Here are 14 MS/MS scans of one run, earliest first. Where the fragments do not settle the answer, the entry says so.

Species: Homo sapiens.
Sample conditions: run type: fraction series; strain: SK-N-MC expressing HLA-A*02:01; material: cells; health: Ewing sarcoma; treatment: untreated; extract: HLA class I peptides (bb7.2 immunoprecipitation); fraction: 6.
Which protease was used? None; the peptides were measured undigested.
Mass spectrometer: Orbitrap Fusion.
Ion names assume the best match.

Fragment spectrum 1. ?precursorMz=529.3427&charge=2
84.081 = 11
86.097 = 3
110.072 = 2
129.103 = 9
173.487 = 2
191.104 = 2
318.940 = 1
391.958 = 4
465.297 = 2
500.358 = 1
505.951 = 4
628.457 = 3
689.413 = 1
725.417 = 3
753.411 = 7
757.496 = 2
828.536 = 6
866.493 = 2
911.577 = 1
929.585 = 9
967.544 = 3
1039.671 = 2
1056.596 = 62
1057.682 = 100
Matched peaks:
500.358  y4+
628.457  y5+
757.496  y6+
828.536  y7+
929.585  y8+
465.297  y8++
911.577  y8-H2O+
1057.682  prec+
84.081  imm K-NH3
86.097  imm L/I
Peptide candidates: {"KTAEKVRII": 0.90}
Mods: none
Cleavages seen: 5 of 8
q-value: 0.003
Protein's organism: Homo sapiens
Precursor neutral mass: 1056.671 Da

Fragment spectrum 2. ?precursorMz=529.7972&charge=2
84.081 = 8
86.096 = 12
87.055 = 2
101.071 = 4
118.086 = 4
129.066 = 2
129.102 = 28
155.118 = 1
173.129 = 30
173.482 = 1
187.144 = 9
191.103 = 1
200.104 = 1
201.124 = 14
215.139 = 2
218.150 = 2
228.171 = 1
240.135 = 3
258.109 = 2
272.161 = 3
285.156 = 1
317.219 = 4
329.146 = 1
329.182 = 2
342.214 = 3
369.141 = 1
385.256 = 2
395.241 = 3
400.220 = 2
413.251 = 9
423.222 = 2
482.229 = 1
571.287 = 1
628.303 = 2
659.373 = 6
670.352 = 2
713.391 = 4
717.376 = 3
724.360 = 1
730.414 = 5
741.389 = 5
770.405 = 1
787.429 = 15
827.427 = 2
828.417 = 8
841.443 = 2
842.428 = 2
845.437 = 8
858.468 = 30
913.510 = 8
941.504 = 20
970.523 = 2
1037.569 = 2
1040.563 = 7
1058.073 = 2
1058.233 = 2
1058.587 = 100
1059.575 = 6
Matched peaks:
118.086  y1+
659.373  y6+
730.414  y7+
787.429  y8+
858.468  y9+
201.124  b2+
272.161  b3+
329.182  b4+
400.220  b5+
828.417  b9+
941.504  b10+
770.405  y8-NH3+
841.443  y9-NH3+
173.129  a2+
913.510  a10+
1058.587  prec+
200.104  int(AGA)
258.109  int(GAE)
285.156  int(NGL)
329.146  int(AGAE)
413.251  int(KNGL)
84.081  imm K-NH3
86.096  imm L/I
87.055  imm N
Peptide candidates: {"SLAGAEKNGLV": 0.99}
Mods: none
Cleavages seen: 6 of 10
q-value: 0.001
Protein's organism: Homo sapiens
Precursor neutral mass: 1057.580 Da
Looks chimeric with: TLQEQLEKA (2+, m/z 530.29): b2+ 215.139, y2+ 218.150, y6+ 717.376, b7+ 842.428, y7+ 845.437, b8+ 970.523

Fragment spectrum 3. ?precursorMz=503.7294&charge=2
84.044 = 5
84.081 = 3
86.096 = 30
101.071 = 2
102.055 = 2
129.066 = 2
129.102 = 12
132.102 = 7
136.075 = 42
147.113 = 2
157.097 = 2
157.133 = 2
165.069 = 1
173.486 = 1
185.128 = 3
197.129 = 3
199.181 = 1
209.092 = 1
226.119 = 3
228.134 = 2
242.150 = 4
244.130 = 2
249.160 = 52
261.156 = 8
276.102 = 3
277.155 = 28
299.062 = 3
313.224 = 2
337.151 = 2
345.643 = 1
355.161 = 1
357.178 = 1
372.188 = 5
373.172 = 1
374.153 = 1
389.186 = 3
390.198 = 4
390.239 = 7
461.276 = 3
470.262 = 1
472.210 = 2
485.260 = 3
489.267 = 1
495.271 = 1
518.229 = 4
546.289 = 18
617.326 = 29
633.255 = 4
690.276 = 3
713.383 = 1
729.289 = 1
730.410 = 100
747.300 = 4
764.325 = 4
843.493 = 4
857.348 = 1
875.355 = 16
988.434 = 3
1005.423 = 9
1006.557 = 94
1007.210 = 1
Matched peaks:
132.102  y1+
276.102  b2+
389.186  b3+
518.229  b4+
633.255  b5+
690.276  b6+
747.300  b7+
875.355  b8+
242.150  y2-H2O+
357.178  y4-NH3+
729.289  b7-H2O+
857.348  b8-H2O+
84.044  imm E-H2O
86.096  imm L/I
101.071  imm Q
102.055  imm E
Peptide candidates: {"M[+15.9949]QLEDGGQL": 0.90}
Mods: oxidation on M1
Cleavages seen: 7 of 8
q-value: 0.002
Protein's organism: Homo sapiens
Precursor neutral mass: 1005.444 Da

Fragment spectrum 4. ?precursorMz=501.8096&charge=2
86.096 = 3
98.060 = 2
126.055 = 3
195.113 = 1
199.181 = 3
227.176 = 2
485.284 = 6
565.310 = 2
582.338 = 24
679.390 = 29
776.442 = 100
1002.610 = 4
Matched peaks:
485.284  y5+
582.338  y6+
679.390  y7+
776.442  y8+
227.176  b2+
565.310  y6-NH3+
199.181  a2+
1002.610  prec+
195.113  int(PP)
86.096  imm L/I
Peptide candidates: {"LLPPPPRVGG": 0.90}
Mods: none
Cleavages seen: 4 of 9
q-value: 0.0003
Protein's organism: Homo sapiens
Precursor neutral mass: 1001.605 Da

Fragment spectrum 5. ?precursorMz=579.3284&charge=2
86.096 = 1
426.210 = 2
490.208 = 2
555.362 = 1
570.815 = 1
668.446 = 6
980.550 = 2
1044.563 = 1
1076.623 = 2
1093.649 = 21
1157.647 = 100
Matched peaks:
668.446  y6+
490.208  b4+
426.210  b4-CH4SO+
570.815  prec-NH3++
1157.647  prec+
86.096  imm L/I
Peptide candidates: {"RAM[+15.9949]DGPRLLL": 0.60}
Precursor neutral mass: 1156.642 Da

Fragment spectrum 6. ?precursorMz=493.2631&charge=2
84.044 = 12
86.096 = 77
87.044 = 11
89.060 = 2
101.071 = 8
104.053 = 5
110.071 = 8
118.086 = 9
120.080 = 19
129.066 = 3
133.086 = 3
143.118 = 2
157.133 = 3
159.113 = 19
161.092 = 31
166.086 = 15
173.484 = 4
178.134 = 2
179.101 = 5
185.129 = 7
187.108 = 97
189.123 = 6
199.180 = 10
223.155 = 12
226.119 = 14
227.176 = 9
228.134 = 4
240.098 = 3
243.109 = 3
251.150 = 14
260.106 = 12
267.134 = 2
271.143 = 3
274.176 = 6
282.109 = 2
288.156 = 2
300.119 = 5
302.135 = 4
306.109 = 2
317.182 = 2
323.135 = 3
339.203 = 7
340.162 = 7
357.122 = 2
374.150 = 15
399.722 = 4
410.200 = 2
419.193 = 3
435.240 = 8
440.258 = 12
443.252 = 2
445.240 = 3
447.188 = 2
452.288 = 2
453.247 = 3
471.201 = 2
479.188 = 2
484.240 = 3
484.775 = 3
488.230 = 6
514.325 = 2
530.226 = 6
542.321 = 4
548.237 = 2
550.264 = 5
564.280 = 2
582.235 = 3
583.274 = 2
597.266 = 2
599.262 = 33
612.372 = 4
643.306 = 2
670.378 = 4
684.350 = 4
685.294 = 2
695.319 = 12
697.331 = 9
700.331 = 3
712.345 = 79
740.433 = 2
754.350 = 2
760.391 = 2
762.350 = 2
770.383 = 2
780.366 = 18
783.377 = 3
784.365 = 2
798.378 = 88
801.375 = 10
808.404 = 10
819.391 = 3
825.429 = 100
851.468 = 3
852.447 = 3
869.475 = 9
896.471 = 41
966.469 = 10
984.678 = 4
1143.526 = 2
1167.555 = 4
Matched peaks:
161.092  y2+
274.176  y3+
612.372  y6+
260.106  b2+
374.150  b3+
471.201  b4+
599.262  b5+
712.345  b6+
825.429  b7+
896.471  b8+
357.122  b3-NH3+
582.235  b5-NH3+
695.319  b6-NH3+
808.404  b7-NH3+
684.350  a6+
157.133  int(LA-CO)
185.129  int(LA)
199.180  int(IL-CO)
226.119  int(PQ)
227.176  int(IL)
243.109  int(QN)
339.203  int(PQI)
340.162  int(QNP)
452.288  int(PQIL)
453.247  int(NPQI)
84.044  imm Q-NH3
86.096  imm L/I
101.071  imm Q
104.053  imm M
Peptide candidates: {"MQNPQILAA": 0.99}
Mods: none
Cleavages seen: 7 of 8
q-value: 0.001
Protein's organism: Homo sapiens
Precursor neutral mass: 984.512 Da

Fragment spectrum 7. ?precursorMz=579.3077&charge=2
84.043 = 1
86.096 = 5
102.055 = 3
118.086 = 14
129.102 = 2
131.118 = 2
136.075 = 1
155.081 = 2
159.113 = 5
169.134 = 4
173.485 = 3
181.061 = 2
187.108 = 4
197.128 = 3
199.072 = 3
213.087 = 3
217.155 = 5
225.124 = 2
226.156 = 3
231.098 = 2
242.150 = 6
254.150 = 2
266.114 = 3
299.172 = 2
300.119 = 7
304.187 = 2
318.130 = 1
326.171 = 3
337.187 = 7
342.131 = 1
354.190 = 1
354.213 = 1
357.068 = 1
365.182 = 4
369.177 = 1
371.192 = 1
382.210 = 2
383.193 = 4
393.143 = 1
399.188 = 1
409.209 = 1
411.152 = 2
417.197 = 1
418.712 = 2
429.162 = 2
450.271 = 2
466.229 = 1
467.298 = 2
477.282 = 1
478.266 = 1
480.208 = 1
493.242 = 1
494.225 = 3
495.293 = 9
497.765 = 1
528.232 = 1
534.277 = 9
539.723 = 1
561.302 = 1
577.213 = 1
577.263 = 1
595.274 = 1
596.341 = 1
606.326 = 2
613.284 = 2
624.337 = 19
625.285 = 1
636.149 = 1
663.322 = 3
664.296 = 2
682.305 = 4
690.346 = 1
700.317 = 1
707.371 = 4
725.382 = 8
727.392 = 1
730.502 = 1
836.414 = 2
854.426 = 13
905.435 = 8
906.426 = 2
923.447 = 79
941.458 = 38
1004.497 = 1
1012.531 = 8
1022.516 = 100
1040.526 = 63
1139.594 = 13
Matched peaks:
118.086  y1+
217.155  y2+
304.187  y3+
534.277  y5+
663.322  y6+
242.150  b2+
299.172  b3+
495.293  b5+
624.337  b6+
725.382  b7+
854.426  b8+
941.458  b9+
1040.526  b10+
225.124  b2-NH3+
477.282  b5-H2O+
478.266  b5-NH3+
606.326  b6-H2O+
707.371  b7-H2O+
836.414  b8-H2O+
923.447  b9-H2O+
1022.516  b10-H2O+
467.298  a5+
596.341  a6+
1012.531  a10+
155.081  int(GP)
159.113  int(SV-CO)
169.134  int(PV-CO)
187.108  int(SV)
197.128  int(PV)
213.087  int(ET-H2O)
231.098  int(ET)
254.150  int(GPV)
300.119  int(TES-H2O)
318.130  int(TES)
326.171  int(PVE)
382.210  int(QGPV)
383.193  int(GPVE)
417.197  int(TESV)
84.043  imm E-H2O
86.096  imm L/I
102.055  imm E
Peptide candidates: {"LQGPVETESVV": 0.99}
Mods: none
Cleavages seen: 8 of 10
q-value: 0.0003
Protein's organism: Homo sapiens
Precursor neutral mass: 1156.601 Da

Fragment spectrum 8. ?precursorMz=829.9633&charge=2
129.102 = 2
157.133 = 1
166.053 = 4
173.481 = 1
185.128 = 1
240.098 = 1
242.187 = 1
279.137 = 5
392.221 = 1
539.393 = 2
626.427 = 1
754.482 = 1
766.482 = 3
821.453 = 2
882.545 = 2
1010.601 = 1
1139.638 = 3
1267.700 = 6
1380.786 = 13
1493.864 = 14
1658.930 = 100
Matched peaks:
166.053  y1+
279.137  y2+
392.221  y3+
185.128  b2+
539.393  b5+
626.427  b6+
754.482  b7+
882.545  b8+
1010.601  b9+
1139.638  b10+
1267.700  b11+
1380.786  b12+
1493.864  b13+
157.133  a2+
821.453  prec-NH3++
Peptide candidates: {"AILKISQQQEQLLM[+15.9949]": 0.99}
Mods: oxidation on M14
Cleavages seen: 10 of 13
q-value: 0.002
Protein's organism: Homo sapiens
Precursor neutral mass: 1657.912 Da

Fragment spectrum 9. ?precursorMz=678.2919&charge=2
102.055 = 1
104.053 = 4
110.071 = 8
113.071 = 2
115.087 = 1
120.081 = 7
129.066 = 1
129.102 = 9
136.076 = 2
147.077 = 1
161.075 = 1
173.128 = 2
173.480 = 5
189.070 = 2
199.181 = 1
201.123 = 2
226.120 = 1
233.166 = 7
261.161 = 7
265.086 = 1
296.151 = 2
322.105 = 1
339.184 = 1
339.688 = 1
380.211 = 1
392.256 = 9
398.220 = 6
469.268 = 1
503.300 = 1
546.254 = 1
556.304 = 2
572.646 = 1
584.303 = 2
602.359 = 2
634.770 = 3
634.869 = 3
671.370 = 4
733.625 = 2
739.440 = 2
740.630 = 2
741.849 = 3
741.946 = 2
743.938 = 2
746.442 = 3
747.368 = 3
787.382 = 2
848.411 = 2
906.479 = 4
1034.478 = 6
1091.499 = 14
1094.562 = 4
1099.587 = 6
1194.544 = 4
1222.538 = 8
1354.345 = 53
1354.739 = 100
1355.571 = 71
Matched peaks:
265.086  y2+
322.105  y3+
261.161  b2+
398.220  b3+
584.303  b4+
747.368  b5+
848.411  b6+
1034.478  b8+
1091.499  b9+
546.254  b9++
1222.538  b10+
380.211  b3-H2O+
233.166  a2+
556.304  a4+
1194.544  a10+
1355.571  prec+
102.055  imm E
104.053  imm M
110.071  imm H
120.081  imm F
136.076  imm Y
Peptide candidates: {"FLHWYTGEGMD": 0.99}
Mods: none
Cleavages seen: 8 of 10
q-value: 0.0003
Precursor neutral mass: 1354.569 Da

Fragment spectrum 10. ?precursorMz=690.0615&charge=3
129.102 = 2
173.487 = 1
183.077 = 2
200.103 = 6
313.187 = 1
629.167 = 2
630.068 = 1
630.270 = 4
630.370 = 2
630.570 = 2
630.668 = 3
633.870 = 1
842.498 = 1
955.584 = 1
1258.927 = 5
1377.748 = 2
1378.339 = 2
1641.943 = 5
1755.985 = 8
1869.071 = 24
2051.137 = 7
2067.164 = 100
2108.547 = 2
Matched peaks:
1641.943  y15+
1755.985  y16+
1869.071  y17+
200.103  b2+
313.187  b3+
183.077  b2-NH3+
Peptide candidates: {"AQLNGELQALTEKKLLELG": 0.60}
Precursor neutral mass: 2067.163 Da

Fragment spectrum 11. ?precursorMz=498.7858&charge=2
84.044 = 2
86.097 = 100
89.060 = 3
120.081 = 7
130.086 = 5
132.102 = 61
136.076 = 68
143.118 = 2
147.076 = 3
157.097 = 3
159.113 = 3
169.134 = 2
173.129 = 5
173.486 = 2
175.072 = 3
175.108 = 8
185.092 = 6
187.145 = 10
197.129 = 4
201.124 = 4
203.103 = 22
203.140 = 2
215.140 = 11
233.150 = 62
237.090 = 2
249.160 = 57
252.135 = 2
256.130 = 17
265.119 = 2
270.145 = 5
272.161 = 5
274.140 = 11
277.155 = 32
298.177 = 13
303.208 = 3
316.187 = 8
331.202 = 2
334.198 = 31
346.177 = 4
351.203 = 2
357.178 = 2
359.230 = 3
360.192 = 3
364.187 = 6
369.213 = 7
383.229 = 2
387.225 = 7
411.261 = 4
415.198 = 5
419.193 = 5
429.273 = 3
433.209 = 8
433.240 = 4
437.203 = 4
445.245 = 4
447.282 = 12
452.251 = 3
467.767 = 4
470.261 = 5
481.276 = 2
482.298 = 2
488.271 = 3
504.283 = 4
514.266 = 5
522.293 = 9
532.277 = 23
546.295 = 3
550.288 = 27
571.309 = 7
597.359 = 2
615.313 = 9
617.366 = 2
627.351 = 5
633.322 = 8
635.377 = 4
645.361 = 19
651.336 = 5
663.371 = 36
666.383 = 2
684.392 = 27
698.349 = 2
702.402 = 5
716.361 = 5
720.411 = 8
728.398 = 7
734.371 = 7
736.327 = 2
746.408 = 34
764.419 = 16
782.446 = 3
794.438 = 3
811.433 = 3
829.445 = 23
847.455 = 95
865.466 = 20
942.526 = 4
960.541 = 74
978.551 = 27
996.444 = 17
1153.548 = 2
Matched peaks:
132.102  y1+
233.150  y2+
334.198  y3+
447.282  y4+
720.411  y7+
277.155  b2+
364.187  b3+
550.288  b5+
663.371  b6+
764.419  b7+
865.466  b8+
215.140  y2-H2O+
316.187  y3-H2O+
429.273  y4-H2O+
702.402  y7-H2O+
346.177  b3-H2O+
433.209  b4-H2O+
532.277  b5-H2O+
645.361  b6-H2O+
746.408  b7-H2O+
847.455  b8-H2O+
249.160  a2+
522.293  a5+
635.377  a6+
147.076  int(SS-CO)
173.129  int(LS-CO)
175.072  int(SS)
175.108  int(TT-CO)
185.092  int(TT-H2O)
201.124  int(LS)
203.103  int(TT)
256.130  int(SSV-H2O)
274.140  int(SSV)
387.225  int(LSSV)
86.097  imm L/I
136.076  imm Y
Peptide candidates: {"YLSSVITTI": 0.99}
Mods: none
Cleavages seen: 6 of 8
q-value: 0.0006
Protein's organism: Homo sapiens
Precursor neutral mass: 995.557 Da

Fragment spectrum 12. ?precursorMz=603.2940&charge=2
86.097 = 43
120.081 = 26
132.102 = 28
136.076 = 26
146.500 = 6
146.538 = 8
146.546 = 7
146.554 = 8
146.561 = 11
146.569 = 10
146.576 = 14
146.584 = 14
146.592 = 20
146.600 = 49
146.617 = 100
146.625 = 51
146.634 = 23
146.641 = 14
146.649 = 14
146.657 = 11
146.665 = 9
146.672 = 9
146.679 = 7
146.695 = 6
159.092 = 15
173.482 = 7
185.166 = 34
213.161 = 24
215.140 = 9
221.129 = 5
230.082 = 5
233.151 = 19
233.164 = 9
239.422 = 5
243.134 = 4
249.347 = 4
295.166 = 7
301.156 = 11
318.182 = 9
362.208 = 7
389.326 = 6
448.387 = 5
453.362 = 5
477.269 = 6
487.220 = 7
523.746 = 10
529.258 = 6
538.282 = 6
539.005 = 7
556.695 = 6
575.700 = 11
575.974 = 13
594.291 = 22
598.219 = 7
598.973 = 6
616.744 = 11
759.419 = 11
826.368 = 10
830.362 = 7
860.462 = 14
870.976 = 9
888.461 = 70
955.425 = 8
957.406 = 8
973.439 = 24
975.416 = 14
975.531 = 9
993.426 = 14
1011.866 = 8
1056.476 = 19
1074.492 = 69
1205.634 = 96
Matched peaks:
132.102  y1+
233.151  y2+
830.362  y7+
993.426  y8+
213.161  b2+
477.269  b4+
826.368  b7+
973.439  b8+
1074.492  b9+
215.140  y2-H2O+
362.208  y3-H2O+
975.416  y8-H2O+
955.425  b8-H2O+
1056.476  b9-H2O+
185.166  a2+
594.291  prec-H2O++
86.097  imm L/I
120.081  imm F
136.076  imm Y
Peptide candidates: {"VLYTDSM[+15.9949]FTI": 0.99}
Mods: oxidation on M7
Cleavages seen: 6 of 9
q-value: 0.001
Protein's organism: Homo sapiens
Precursor neutral mass: 1204.573 Da

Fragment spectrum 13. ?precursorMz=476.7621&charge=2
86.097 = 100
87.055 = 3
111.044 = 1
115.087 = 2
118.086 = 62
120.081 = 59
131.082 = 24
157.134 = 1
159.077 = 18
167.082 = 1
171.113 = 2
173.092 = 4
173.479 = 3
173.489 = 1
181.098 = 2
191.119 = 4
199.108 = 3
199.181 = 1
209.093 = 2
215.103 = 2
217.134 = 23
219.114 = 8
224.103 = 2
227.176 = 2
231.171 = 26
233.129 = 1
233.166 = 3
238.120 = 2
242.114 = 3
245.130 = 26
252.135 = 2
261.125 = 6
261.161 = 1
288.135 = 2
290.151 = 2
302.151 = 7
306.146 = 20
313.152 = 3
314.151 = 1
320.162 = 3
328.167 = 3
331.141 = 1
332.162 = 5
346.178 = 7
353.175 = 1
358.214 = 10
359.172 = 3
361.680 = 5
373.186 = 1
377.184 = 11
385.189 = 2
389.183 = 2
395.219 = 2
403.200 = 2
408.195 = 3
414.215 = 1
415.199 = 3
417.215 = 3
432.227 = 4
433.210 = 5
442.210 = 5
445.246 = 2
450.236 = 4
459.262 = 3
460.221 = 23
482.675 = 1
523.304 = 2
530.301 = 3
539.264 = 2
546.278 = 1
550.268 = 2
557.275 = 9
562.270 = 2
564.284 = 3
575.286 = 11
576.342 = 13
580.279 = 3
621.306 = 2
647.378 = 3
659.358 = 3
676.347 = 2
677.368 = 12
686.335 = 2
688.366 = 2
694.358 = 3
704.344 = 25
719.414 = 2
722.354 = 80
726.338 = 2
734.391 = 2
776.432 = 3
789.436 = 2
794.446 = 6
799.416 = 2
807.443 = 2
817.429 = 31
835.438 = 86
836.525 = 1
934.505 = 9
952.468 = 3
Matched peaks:
118.086  y1+
231.171  y2+
576.342  y5+
647.378  y6+
794.446  y7+
159.077  b2+
306.146  b3+
377.184  b4+
575.286  b6+
722.354  b7+
835.438  b8+
776.432  y7-H2O+
288.135  b3-H2O+
359.172  b4-H2O+
460.221  b5-H2O+
557.275  b6-H2O+
704.344  b7-H2O+
817.429  b8-H2O+
131.082  a2+
694.358  a7+
807.443  a8+
171.113  int(TP-CO)
173.092  int(AT)
181.098  int(TP-H2O)
191.119  int(AF-CO)
199.108  int(TP)
217.134  int(PF-CO)
219.114  int(AF)
233.166  int(FL-CO)
245.130  int(PF)
261.161  int(FL)
290.151  int(AFA)
302.151  int(FAT-H2O)
320.162  int(FAT)
328.167  int(TPF-H2O)
346.178  int(TPF)
358.214  int(PFL)
417.215  int(FATP)
459.262  int(TPFL)
86.097  imm L/I
120.081  imm F
Peptide candidates: {"SAFATPFLV": 0.99}
Mods: none
Cleavages seen: 6 of 8
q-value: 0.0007
Protein's organism: Homo sapiens
Precursor neutral mass: 951.510 Da

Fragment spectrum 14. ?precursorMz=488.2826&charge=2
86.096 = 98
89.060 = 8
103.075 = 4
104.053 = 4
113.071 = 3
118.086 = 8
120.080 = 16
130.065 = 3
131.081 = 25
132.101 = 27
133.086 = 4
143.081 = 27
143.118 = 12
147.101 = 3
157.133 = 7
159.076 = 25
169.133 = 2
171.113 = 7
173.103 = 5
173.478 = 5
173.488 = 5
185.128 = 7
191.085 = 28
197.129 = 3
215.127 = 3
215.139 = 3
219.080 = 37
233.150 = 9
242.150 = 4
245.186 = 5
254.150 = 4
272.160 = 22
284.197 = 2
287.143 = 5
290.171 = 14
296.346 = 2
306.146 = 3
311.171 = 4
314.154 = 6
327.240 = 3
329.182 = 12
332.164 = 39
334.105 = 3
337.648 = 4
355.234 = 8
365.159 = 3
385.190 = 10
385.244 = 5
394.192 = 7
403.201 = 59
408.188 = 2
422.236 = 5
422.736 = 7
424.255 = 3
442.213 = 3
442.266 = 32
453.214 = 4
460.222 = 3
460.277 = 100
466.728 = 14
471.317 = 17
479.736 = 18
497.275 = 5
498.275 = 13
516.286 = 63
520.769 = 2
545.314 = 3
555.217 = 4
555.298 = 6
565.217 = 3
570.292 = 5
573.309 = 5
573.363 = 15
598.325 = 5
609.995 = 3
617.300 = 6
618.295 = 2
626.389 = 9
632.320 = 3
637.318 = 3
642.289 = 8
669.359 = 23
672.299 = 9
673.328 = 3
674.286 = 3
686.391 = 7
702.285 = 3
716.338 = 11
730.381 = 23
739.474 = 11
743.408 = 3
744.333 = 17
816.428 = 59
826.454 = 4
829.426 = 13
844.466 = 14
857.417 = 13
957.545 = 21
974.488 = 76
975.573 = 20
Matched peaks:
132.101  y1+
233.150  y2+
290.171  y3+
460.277  y5+
573.363  y6+
219.080  b2+
332.164  b3+
403.201  b4+
516.286  b5+
573.309  b6+
686.391  b7+
743.408  b8+
844.466  b9+
215.139  y2-H2O+
272.160  y3-H2O+
385.244  y4-H2O+
442.266  y5-H2O+
626.389  y7-H2O+
739.474  y8-H2O+
314.154  b3-H2O+
385.190  b4-H2O+
498.275  b5-H2O+
555.298  b6-H2O+
826.454  b9-H2O+
191.085  a2+
545.314  a6+
131.081  int(GT-CO)
143.118  int(IG-CO)
157.133  int(LA-CO)
159.076  int(GT)
171.113  int(IG)
185.128  int(LA)
242.150  int(AIG)
284.197  int(IGI)
329.182  int(GIGT)
355.234  int(LAIG)
86.096  imm L/I
104.053  imm M
Peptide candidates: {"SMLAIGIGTL": 0.99}
Mods: none
Cleavages seen: 8 of 9
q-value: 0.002
Protein's organism: Homo sapiens
Precursor neutral mass: 974.551 Da